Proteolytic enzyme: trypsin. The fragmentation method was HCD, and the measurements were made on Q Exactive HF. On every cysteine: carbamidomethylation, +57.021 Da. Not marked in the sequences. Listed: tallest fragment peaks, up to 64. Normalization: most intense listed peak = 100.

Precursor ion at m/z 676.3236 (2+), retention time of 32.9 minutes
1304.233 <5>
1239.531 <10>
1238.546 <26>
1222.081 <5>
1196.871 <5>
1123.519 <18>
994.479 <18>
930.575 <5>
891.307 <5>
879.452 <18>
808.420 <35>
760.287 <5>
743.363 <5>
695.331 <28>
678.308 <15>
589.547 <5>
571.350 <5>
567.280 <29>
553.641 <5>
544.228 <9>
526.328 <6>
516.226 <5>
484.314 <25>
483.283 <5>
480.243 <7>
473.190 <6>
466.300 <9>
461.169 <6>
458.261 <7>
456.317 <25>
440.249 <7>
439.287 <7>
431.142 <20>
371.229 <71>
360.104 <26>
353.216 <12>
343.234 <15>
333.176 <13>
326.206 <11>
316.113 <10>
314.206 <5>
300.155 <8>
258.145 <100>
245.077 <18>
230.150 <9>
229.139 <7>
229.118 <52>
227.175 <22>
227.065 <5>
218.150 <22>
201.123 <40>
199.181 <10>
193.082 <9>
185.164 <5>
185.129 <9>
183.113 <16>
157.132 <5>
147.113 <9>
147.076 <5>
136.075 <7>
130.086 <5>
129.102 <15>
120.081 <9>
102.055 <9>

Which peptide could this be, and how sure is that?
IDEDAIQSFDAK
Posterior probability: 99%

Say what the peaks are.
mz,ion
102.06,Imm-E
120.08,Imm-F
129.10,y1-18
130.09,y1-17
147.11,y1
201.12,a2
218.15,y2
229.12,b2
300.16,int. DAI
316.11,int. EDA
333.18,y3
360.10,int. DED
431.14,int. DEDA
473.19,b4
480.24,y4
516.23,a5
544.23,b5
567.28,y5
678.31,y6-17
695.33,y6
808.42,y7
879.45,y8
994.48,y9
1123.52,y10
1238.55,y11